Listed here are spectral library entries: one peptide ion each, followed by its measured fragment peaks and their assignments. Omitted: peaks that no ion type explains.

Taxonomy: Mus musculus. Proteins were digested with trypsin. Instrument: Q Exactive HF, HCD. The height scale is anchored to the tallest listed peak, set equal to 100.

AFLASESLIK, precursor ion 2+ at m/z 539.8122
(120.0810, 100)(imm(F)) (129.1024, 30)(y1-H2O+) (130.0863, 9)(y1-NH3+) (147.1128, 16)(y1+) (157.1336, 11)(int(LA-CO))
(159.0765, 5)(int(AS)) (173.1286, 6)(int(SL-CO)) (183.1132, 3)(int(SL-H2O)) (185.1284, 6)(int(LA)) (191.1179, 78)(a2+)
(199.1806, 11)(int(LI-CO)) (201.1234, 12)(int(SL)) (217.0816, 3)(int(SE)) (219.1128, 37)(b2+) (227.1753, 4)(int(LI))
(260.1970, 9)(y2+) (304.1134, 4)(int(SES)) (332.1962, 8)(b3+) (373.2806, 3)(y3+) (417.1974, 4)(int(SESL))
(460.3111, 7)(y4+) (676.3876, 18)(y6+) (747.4250, 27)(y7+) (860.5084, 20)(y8+)
Estimated confidence: 99%

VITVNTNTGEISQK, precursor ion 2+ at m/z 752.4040
(129.1022, 82)(y1-H2O+) (130.0861, 21)(y1-NH3+) (147.1127, 29)(y1+) (185.1646, 100)(a2+) (213.1595, 61)(b2+)
(258.1447, 11)(y2-NH3+) (296.1962, 54)(b3-H2O+) (314.2071, 40)(b3+) (315.1660, 25)(int(TVN)) (362.2022, 31)(y3+)
(395.2666, 12)(b4-H2O+) (475.2913, 19)(y4+) (661.3542, 16)(y6+) (762.3977, 13)(y7+) (876.4374, 19)(y8+)
(977.4952, 12)(y9+) (1074.5096, 12)(y10-NH3+) (1091.5317, 32)(y10+) (1190.6082, 9)(y11+) (1291.6379, 17)(y12+)
Estimated confidence: 99%

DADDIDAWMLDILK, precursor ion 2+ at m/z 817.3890
(129.1020, 28)(y1-H2O+) (147.1128, 22)(y1+) (159.0761, 100)(a2+) (159.0911, 28)(imm(W)) (187.0711, 90)(b2+)
(199.1786, 15)(int(IL-CO)) (201.1225, 25)(int(DI-CO)) (227.1758, 16)(int(IL)) (229.1184, 12)(int(DI)) (231.0607, 21)(int(DD))
(260.1965, 28)(y2+) (302.0977, 56)(b3+) (342.2016, 13)(int(LDI)) (360.1576, 18)(int(MLD)) (373.1491, 26)(int(DAW))
(373.2823, 17)(y3+) (417.1269, 61)(b4+) (488.3070, 33)(y4+) (546.2389, 17)(int(WMLD)) (601.3935, 22)(y5+)
(732.4302, 17)(y6+) (918.5096, 25)(y7+) (1104.5703, 30)(y9+)
Estimated confidence: 99%

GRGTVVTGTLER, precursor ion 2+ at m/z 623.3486
(158.0921, 17)(y1-NH3+) (175.1191, 100)(y1+) (197.1041, 23)(b2-NH3+) (214.1317, 8)(b2+) (287.1343, 9)(y2-NH3+)
(575.3180, 9)(y5+) (614.3450, 11)(parent-H2O++) (614.8389, 14)(parent-NH3++) (676.3602, 18)(y6+) (775.4333, 18)(y7+)
(829.4502, 7)(b9+) (874.4988, 8)(y8+) (1032.5629, 17)(y10+) (1043.5851, 8)(a11+) (1071.5802, 16)(b11+)
Estimated confidence: 99%